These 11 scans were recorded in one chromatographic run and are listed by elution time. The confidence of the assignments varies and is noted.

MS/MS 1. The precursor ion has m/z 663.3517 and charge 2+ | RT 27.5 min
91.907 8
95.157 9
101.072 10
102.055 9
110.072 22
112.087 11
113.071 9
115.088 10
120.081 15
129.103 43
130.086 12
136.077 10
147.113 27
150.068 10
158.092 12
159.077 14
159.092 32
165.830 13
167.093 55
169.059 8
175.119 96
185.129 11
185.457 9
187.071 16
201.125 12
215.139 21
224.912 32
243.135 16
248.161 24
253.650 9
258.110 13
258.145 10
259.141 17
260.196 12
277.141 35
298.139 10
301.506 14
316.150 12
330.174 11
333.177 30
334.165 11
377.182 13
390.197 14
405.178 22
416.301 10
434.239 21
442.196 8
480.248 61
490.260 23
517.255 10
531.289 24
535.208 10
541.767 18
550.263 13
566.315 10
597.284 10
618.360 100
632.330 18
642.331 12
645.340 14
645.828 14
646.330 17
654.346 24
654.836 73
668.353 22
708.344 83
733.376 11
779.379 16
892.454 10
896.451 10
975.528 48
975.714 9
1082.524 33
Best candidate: [+57.0215]-HRLEDAISATR
Match confidence: 0.50
Lower-ranked matches: H[+57.0215]RLEDAISATR (0.40)
The peaks do not settle the modification site.
Peak labels (best match): 102.055: Imm-E; 110.072: Imm-H; 112.087: Imm-R-17; 158.092: y1-17; 159.077: internal-SA; 167.093: a1; 175.119: y1; 185.129: internal-AI; 187.071: internal-DA; 201.125: internal-IS; 215.139: internal-LE-28; 243.135: internal-LE; 259.141: y2-17; 330.174: y3-17; 333.177: b2-18; 334.165: b2-17; 390.197: b6(2+); 434.239: y4; 490.260: b8(2+); 517.255: b9-17(2+); 566.315: y10(2+); 618.360: y6; 654.346: prec-18(2+); 654.836: prec-17(2+); 708.344: b5; 733.376: y7; 779.379: b6; 892.454: b7; 975.528: y9

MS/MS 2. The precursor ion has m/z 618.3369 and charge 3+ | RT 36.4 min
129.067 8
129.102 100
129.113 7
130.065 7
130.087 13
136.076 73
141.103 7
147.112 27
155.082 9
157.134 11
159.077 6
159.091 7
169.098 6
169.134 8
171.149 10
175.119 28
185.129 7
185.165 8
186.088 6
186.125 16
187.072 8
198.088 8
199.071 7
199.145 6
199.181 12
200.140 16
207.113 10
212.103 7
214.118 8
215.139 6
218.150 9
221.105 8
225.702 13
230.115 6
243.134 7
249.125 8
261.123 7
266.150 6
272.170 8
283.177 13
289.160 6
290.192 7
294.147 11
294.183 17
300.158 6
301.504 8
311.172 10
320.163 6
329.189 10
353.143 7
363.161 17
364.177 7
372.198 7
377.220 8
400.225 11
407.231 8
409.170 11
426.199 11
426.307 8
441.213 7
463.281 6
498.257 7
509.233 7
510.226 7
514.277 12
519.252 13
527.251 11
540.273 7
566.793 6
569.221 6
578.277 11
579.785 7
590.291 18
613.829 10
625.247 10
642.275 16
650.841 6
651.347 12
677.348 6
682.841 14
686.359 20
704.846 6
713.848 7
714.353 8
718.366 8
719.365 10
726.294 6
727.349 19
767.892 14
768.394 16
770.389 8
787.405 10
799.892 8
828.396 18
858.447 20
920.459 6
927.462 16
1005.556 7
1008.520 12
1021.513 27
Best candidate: LAKLEAEGLVTHATEGGR as its M+1 isotope
Match confidence: 0.99
Peak labels: 129.113: Imm-R; 157.134: a2; 175.119: y1; 185.129: b2; 289.160: y3; 364.177: y7(2+); 426.307: b4; 519.252: y5; 590.291: y6; 704.846: y14-18(2+); 713.848: y14(2+); 714.353: y14(2+) isotope; 727.349: y7; 770.389: y15(2+); 828.396: y8; 927.462: y9

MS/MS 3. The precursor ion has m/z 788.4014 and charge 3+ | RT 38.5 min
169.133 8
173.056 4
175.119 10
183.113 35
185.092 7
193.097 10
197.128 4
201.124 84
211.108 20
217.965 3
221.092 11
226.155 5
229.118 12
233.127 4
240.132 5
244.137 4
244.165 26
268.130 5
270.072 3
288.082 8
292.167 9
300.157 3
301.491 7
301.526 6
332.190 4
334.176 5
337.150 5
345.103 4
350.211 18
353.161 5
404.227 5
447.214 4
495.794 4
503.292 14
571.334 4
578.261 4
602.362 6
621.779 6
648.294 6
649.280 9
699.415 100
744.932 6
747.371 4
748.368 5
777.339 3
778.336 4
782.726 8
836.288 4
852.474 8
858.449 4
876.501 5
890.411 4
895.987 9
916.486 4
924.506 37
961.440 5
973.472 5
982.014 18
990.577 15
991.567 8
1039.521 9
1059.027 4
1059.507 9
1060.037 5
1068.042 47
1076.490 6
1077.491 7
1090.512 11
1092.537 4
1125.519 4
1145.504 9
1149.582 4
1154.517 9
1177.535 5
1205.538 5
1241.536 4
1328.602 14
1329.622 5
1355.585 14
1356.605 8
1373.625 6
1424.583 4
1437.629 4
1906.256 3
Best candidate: unassigned

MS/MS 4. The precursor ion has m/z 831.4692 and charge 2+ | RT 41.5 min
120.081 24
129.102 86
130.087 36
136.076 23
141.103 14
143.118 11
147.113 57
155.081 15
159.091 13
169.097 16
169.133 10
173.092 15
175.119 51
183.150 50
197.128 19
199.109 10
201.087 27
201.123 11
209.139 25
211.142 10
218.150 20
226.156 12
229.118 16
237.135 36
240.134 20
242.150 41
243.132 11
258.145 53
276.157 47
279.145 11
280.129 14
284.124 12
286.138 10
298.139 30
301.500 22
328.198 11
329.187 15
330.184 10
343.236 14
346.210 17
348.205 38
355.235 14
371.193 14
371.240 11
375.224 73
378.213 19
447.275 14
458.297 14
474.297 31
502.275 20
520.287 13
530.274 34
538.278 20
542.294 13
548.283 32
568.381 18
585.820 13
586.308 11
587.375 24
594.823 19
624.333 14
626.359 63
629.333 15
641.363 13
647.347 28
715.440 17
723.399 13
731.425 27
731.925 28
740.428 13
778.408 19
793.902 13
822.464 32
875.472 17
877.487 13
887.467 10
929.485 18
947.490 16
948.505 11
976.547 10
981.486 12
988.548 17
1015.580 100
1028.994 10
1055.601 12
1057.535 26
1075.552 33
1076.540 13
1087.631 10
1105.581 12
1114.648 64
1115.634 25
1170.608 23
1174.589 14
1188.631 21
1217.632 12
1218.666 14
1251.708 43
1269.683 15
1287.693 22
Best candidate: EAPIHVSNVQLVVEK
Match confidence: 0.99
Peak labels: 129.102: y1-18; 130.087: y1-17; 141.103: internal-AP-28; 147.113: y1; 169.097: internal-AP; 173.092: a2; 183.150: internal-PI-28; 201.087: b2; 201.123: internal-VE-28; 209.139: internal-HV-28; 211.142: internal-PI; 229.118: internal-VE; 237.135: internal-HV; 242.150: internal-QL; 258.145: y2-18; 276.157: y2; 280.129: b3-18; 298.139: b3; 348.205: internal-PIH; 375.224: y3; 447.275: internal-PIHV; 474.297: y4; 520.287: a5; 530.274: b5-18; 538.278: b10(2+); 548.283: b5; 585.820: b11-18(2+); 586.308: b11-17(2+); 587.375: y5; 594.823: b11(2+); 626.359: y11(2+); 629.333: b6-18; 647.347: b6; 715.440: y6; 731.425: y13(2+); 731.925: y13(2+) isotope; 822.464: prec-18(2+); 929.485: b9-18; 947.490: b9; 1015.580: y9; 1057.535: b10-18; 1075.552: b10; 1114.648: y10; 1170.608: b11-18; 1188.631: b11; 1251.708: y11; 1269.683: b12-18; 1287.693: b12

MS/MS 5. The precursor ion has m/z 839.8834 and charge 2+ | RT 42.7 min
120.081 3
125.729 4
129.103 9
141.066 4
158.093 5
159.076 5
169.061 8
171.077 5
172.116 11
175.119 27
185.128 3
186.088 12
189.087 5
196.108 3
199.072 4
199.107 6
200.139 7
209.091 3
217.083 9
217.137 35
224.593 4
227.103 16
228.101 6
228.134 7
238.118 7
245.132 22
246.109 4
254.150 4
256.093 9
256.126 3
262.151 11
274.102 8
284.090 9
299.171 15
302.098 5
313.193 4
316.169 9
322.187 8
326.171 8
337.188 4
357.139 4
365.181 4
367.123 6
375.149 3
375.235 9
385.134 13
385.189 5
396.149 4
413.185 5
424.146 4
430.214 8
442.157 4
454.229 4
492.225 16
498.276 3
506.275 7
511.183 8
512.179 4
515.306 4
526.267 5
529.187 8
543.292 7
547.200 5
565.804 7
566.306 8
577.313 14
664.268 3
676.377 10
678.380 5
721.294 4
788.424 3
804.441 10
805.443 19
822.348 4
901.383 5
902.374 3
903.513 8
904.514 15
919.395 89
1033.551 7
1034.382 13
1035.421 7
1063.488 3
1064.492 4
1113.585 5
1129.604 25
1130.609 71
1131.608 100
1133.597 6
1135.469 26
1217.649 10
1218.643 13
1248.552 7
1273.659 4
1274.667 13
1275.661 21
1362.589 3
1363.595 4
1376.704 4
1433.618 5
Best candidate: MLANLTDPTGGDAMDR as its M+1 isotope
Match confidence: 0.99
Peak labels: 158.093: y1-17; 175.119: y1; 217.137: a2; 245.132: b2; 299.171: internal-LAN; 316.169: b3; 413.185: b4-17; 430.214: b4; 492.225: y4; 526.267: b5-17; 543.292: b5; 664.268: y6; 721.294: y7; 822.348: y8; 901.383: y9-18; 902.374: y9-17; 919.395: y9; 1135.469: y11; 1248.552: y12; 1362.589: y13; 1363.595: y13 isotope; 1433.618: y14

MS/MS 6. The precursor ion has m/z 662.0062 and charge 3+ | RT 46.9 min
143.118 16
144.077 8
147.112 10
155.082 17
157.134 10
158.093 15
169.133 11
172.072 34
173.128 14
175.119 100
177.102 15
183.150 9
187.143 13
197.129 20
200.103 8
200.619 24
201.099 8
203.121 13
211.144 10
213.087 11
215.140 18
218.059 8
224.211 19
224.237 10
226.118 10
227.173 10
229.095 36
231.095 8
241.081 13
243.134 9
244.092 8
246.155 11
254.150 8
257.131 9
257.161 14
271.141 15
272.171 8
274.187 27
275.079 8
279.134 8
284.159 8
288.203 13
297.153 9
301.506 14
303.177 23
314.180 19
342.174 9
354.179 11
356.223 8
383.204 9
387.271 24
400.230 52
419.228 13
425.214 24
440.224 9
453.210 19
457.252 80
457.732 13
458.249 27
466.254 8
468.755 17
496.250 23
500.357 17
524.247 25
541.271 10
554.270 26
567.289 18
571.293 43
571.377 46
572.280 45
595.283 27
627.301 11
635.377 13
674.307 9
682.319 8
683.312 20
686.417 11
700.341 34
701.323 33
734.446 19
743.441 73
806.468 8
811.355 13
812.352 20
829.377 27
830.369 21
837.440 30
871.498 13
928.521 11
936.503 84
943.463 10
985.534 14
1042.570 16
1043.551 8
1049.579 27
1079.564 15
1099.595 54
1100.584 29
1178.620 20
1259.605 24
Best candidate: [+57.0215]-GGGIGAAALC[+57.0215]GGGGQGDALIVR
Match confidence: 0.65
Lower-ranked matches: another sequence or form (0.35)
Peak labels: 144.077: a2; 158.093: y1-17; 172.072: b2; 175.119: y1; 200.103: internal-GAA; 201.099: a3; 229.095: b3; 244.092: internal-GDA; 257.161: y2-17; 271.141: internal-GAAA; 274.187: y2; 275.079: internal-C[+57.0215]GG; 314.180: a4; 342.174: b4; 387.271: y3; 500.357: y4; 541.271: b7; 686.417: y6; 743.441: y7; 871.498: y8; 928.521: y9; 985.534: y10; 1042.570: y11; 1099.595: y12; 1259.605: y13

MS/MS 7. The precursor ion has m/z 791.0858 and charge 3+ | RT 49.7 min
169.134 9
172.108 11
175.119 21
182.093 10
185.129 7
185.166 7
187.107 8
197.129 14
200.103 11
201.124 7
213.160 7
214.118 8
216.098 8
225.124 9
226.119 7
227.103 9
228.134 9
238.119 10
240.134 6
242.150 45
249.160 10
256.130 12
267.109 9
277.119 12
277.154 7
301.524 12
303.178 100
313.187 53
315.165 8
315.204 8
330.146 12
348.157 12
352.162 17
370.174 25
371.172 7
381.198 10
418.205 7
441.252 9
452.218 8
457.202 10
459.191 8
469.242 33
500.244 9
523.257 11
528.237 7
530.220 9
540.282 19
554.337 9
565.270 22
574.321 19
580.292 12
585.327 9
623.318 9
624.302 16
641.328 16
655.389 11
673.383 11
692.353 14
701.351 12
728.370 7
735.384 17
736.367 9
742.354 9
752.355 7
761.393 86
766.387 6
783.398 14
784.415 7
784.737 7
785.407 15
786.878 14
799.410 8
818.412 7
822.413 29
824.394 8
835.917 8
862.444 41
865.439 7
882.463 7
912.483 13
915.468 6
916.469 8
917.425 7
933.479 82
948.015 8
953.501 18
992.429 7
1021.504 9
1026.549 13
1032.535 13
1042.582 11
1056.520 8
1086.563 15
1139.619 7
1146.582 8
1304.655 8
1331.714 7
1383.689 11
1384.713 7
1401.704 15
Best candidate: QAFEALLEHESGGSKLVGGLAEK as its M+1 isotope
Match confidence: 0.75
Lower-ranked matches: another sequence or form (0.25)
Peak labels: 172.108: a2; 182.093: b2-18; 200.103: b2; 330.146: b3-17; 459.191: b4-17; 530.220: b5-17; 574.321: y6; 655.389: y7-18; 673.383: y7; 784.737: prec-18(3+); 799.410: y16(2+); 912.483: y18(2+); 948.015: y19(2+); 1021.504: b9-18; 1331.714: y14

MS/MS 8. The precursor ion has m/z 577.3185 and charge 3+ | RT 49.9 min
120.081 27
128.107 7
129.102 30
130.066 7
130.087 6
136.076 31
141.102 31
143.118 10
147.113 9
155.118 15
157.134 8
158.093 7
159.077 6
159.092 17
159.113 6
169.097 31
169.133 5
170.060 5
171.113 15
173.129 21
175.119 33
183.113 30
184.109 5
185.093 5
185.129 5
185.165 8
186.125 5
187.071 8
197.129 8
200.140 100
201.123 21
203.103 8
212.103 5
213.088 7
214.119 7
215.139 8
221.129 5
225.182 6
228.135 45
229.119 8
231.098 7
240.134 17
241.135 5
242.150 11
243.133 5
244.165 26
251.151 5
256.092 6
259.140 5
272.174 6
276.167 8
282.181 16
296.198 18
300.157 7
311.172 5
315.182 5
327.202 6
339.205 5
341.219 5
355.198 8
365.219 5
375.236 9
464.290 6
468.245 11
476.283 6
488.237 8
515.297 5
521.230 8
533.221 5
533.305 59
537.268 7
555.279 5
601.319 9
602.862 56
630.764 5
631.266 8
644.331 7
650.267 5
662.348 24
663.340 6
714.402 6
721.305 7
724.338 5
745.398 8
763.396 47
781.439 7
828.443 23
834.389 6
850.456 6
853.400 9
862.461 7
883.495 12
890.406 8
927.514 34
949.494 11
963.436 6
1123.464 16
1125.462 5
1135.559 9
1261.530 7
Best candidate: VTLPALGESVTEGTVTR
Match confidence: 0.99
Peak labels: 158.093: y1-17; 173.129: a2; 175.119: y1; 183.113: b2-18; 201.123: b2; 242.150: internal-ALG; 259.140: y2-17; 276.167: y2; 282.181: internal-LPA; 296.198: b3-18; 300.157: internal-LGE; 339.205: internal-PALG; 375.236: y3; 464.290: b5-18; 468.245: internal-PALGE; 476.283: y4; 515.297: y5-18; 533.305: y5; 555.279: internal-PALGES; 644.331: y6-18; 662.348: y6; 763.396: y7; 781.439: b8; 862.461: y8; 949.494: y9; 1135.559: y11

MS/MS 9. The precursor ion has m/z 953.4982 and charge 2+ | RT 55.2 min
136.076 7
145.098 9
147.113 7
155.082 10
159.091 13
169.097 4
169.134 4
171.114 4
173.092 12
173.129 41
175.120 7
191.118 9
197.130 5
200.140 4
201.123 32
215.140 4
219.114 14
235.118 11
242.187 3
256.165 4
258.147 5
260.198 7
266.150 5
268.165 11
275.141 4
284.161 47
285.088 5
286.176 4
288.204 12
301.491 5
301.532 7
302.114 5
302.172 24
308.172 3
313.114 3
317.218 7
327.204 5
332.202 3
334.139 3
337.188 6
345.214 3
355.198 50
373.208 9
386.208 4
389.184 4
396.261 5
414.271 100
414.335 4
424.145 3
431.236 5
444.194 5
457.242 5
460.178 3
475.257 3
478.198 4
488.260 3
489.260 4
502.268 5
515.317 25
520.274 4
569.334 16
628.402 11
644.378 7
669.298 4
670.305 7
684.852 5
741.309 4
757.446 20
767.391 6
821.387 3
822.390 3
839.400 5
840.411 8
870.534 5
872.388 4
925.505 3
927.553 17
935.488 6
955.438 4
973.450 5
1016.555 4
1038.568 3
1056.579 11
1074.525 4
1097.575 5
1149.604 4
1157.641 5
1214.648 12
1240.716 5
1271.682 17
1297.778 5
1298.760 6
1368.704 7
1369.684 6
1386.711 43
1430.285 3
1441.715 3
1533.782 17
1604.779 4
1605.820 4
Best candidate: SLTAFN[+0.9840]GGTEGIELTPGLK
Match confidence: 0.90
Peak labels: 145.098: internal-TA-28; 147.113: y1; 155.082: internal-PG; 171.114: internal-GI; 173.092: internal-TA; 173.129: a2; 191.118: internal-AF-28; 197.130: internal-LT-18; 201.123: b2; 215.140: internal-LT; 219.114: internal-AF; 242.187: y2-18; 260.198: y2; 268.165: internal-PGL; 284.161: b3-18; 286.176: internal-LTA; 302.172: b3; 317.218: y3; 334.139: internal-AFN[+0.9840]; 345.214: a4; 355.198: b4-18; 373.208: b4; 396.261: y4-18; 414.271: y4; 502.268: b5-18; 515.317: y5; 520.274: b5; 628.402: y6; 684.852: y14-18(2+); 757.446: y7; 767.391: y15(2+); 870.534: y8; 927.553: y9; 1157.641: y11; 1271.682: y13; 1368.704: y14-18; 1369.684: y14-17; 1386.711: y14; 1533.782: y15

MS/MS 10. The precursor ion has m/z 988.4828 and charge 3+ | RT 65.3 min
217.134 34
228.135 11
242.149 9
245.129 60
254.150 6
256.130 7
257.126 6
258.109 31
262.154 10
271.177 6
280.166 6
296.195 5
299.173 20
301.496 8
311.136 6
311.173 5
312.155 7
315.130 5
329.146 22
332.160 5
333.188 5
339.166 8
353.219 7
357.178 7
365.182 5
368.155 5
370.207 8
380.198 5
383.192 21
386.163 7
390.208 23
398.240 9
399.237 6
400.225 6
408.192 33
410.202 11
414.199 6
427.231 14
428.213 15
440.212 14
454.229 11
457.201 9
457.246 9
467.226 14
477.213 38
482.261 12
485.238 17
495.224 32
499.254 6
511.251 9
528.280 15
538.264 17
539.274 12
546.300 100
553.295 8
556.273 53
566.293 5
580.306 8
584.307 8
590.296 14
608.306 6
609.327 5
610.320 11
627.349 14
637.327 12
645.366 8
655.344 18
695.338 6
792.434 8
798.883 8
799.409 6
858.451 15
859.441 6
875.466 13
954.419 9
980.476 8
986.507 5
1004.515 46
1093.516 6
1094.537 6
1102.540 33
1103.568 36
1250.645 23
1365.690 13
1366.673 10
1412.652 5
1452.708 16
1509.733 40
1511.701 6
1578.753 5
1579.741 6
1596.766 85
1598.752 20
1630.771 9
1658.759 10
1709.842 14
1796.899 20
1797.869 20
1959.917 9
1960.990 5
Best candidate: no reliable match

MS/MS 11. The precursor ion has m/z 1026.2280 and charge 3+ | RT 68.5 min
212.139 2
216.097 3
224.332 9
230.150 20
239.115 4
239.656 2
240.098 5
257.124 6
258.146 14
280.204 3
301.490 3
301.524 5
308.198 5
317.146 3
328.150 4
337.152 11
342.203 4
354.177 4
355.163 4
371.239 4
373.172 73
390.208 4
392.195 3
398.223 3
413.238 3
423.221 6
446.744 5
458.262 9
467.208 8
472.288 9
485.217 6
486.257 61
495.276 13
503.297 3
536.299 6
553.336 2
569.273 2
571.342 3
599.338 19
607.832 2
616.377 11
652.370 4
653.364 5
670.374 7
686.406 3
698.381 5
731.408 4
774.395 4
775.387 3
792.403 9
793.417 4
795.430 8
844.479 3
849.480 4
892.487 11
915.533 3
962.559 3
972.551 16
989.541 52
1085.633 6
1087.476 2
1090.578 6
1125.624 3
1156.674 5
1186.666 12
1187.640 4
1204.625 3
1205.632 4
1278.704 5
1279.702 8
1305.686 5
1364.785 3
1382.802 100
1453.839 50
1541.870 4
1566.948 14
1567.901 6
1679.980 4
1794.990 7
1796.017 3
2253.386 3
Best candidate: QQPMPPLPP[+15.9949]LDLLAELTNTPPPPETPVR as its M+2 isotope
Match confidence: 0.45
Lower-ranked matches: QQPMPPLP[+15.9949]PLDLLAELTNTPPPPETPVR as its M+2 isotope (0.45); another sequence or form (0.10)
The peaks do not settle the modification site.
Peak labels (best match): 239.115: b2-18; 240.098: b2-17; 257.124: b2; 308.198: internal-PPL; 317.146: internal-TNT; 328.150: internal-PET; 337.152: b3-17; 342.203: internal-LDL; 354.177: b3; 371.239: y3; 398.223: y7(2+); 413.238: internal-DLLA; 446.744: y8(2+); 467.208: b4-18; 472.288: y4; 485.217: b4; 495.276: y9(2+); 698.381: y6; 774.395: y14(2+); 775.387: b7-17; 792.403: b7; 795.430: y7; 892.487: y8; 989.541: y9; 1090.578: y10; 1204.625: y11; 1205.632: y11 isotope; 1305.686: y12

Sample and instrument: The sample derives from Streptomyces peucetius subsp. caesius. Protease: trypsin. Instrument = Q Exactive HF; fragmentation = HCD.